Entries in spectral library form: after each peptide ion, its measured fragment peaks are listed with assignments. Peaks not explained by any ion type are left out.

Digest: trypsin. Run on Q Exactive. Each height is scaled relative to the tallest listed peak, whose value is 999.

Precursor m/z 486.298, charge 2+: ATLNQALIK
#1 101.071[158] = imm Q
#2 129.102[999] = y1-H2O
#3 130.086[474] = y1-NH3
#4 145.096[457] = a2
#5 147.112[625] = y1
#6 155.081[160] = b2-H2O
#7 173.092[410] = b2
#8 373.280[107] = y3
#9 444.316[111] = y4
#10 572.371[127] = y5
#11 686.419[260] = y6
#12 799.502[233] = y7
Confidence: 99%